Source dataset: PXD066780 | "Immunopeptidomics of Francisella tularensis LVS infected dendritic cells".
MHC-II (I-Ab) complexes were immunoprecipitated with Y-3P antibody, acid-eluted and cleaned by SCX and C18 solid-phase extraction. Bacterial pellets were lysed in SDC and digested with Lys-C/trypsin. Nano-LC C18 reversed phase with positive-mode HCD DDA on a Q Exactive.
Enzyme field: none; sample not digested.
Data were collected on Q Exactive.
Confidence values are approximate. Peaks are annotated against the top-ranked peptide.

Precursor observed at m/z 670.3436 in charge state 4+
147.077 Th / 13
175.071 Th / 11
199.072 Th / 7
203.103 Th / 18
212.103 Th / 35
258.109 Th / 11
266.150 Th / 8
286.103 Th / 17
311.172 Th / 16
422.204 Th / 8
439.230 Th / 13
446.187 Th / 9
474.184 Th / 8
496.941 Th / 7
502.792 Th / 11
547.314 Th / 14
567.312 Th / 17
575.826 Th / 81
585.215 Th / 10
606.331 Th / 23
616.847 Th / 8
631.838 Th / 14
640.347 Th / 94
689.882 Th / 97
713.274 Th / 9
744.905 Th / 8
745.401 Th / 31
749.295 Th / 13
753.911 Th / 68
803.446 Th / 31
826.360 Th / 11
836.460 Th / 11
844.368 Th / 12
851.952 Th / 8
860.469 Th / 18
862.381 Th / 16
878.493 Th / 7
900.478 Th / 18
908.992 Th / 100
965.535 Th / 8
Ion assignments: 147.077 [y1 +Q] | 547.314 [y9 2+] | 575.826 [y10 2+ +G] | 640.347 [y11 2+ +E] | 689.882 [y12 2+ +V] | 753.911 [y13 2+ +Q] | 803.446 [y14 2+ +V] | 860.469 [y15 2+ +N] | 908.992 [y16 2+ +P] | 606.331 [y16 3+] | 965.535 [y17 2+ +L] | 175.071 [b2 +SS] | 749.295 [b7] | 862.381 [b8 +L] | 878.493 [y7-NH3] | 567.312 [y10-NH3 2+] | 631.838 [y11-NH3 2+] | 744.905 [y13-H2O 2+] | 745.401 [y13-NH3 2+] | 851.952 [y15-NH3 2+] | 900.478 [y16-NH3 2+] | 286.103 [b3-H2O] | 474.184 [b5-H2O] | 844.368 [b8-H2O] | 212.103 [internal-PN] | 258.109 [internal-EQ] | 311.172 [internal-PNV] | 439.230 [internal-PNVQ] | 446.187 [internal-STEQ]
Possible sequences:
#1 SSESTEQLPNVQVEGPTPNRPRKQ (90%)
Formula: C111H184N36O41
Monoisotopic mass: 2677.3420 Da
Intensity explained: 88%
Cleavages seen: 11 of 23
Protein match: Cytokine receptor common subunit beta (Csf2rb, P26955)
Species: Mus musculus
Measured neutral mass: 2677.345 Da
Order not shown by the fragments: E3-Q7, P16-K23